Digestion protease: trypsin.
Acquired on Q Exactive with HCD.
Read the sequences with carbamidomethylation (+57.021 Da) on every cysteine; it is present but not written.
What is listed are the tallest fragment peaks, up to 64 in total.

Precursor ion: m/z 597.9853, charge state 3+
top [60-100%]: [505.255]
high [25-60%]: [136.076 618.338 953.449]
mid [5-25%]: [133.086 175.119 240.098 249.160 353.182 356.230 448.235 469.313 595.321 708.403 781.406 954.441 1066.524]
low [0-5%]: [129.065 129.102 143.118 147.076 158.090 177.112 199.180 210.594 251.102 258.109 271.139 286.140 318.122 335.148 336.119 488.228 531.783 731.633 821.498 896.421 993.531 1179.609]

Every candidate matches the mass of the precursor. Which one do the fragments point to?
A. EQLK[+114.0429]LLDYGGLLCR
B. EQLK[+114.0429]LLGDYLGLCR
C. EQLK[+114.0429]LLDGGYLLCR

Select B (EQLK[+114.0429]LLGDYLGLCR). Matched fragment ions of the b and y series: 8 for A, 11 for B and 8 for C.

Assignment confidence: confident, 99%
Matched peaks: 136.076 Y immonium, 158.090 y(1)-NH3, 175.119 y(1), 240.098 b(2)-H2O, 258.109 b(2), 286.140 int. LGD, 318.122 y(2)-NH3, 335.148 y(2), 336.119 int. GDY, 353.182 b(3)-H2O, 356.230 int. LK[+114.0429], 448.235 y(3), 469.313 int. LK[+114.0429]L, 488.228 y(4)-NH3, 505.255 y(4), 595.321 b(4)-H2O, 618.338 y(5), 708.403 b(5)-H2O, 781.406 y(6), 821.498 b(6)-H2O, 896.421 y(7), 953.449 y(8), 993.531 b(8)-H2O, 1066.524 y(9), 1179.609 y(10)